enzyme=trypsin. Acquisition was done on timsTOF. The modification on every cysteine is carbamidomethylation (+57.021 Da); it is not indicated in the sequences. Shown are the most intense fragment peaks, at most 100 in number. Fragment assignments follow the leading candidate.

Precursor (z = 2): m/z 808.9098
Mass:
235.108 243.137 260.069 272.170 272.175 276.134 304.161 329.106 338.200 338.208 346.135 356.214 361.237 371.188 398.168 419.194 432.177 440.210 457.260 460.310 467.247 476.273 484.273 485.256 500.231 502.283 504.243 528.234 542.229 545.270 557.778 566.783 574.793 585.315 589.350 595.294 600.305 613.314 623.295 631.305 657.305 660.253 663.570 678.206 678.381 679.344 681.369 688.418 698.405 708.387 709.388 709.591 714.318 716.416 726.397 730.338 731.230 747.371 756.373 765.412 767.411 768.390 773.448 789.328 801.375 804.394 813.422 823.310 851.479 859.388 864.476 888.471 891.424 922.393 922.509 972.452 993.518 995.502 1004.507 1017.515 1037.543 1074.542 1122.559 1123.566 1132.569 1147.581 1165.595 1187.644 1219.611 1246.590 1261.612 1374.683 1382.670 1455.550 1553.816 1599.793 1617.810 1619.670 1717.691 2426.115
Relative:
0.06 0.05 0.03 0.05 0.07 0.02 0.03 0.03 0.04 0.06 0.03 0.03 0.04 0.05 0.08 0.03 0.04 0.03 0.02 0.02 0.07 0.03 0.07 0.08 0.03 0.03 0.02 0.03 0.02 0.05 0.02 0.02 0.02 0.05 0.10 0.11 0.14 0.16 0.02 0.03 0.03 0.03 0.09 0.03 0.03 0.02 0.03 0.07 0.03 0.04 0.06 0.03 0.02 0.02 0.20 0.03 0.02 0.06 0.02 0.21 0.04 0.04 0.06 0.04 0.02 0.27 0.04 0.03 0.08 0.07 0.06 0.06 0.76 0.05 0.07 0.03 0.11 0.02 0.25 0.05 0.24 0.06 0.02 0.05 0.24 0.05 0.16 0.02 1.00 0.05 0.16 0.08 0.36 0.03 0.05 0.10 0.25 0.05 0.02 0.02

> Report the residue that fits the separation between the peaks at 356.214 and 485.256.
The observed gap, 129.042, agrees with the residue mass of glutamate (E), 129.043.

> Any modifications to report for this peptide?
None.

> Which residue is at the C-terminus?
R (arginine).

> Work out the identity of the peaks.
y2 = 272.170; b3-18 = 338.208; b3 = 356.214; internal LEQ = 371.188; a4 = 457.260; b4-18 = 467.247; internal LLEQ = 484.273; b4 = 485.256; y10-18^2+ = 557.778; y10^2+ = 566.783; a5 = 585.315; y5 = 600.305; b5 = 613.314; y11^2+ = 631.305; a6 = 698.405; b6-18 = 708.387; b6 = 726.397; y6-17 = 730.338; y6 = 747.371; y7 = 804.394; b7 = 813.422; y8 = 891.424; y9 = 1004.507; b9 = 1017.515; y10 = 1132.569; b11 = 1246.590; y11 = 1261.612; y12 = 1374.683

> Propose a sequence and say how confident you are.
ELLEQISGFDNVPR [0.99]
Likely interfering peptide: SFYPEEVSSMVLTK (2+), giving b2 = 235.108; b3 = 398.168; y4 = 460.310; y6 = 678.381; y7 = 765.412; y8 = 864.476; y9 = 993.518; y10 = 1122.559; y11 = 1219.611; y12 = 1382.670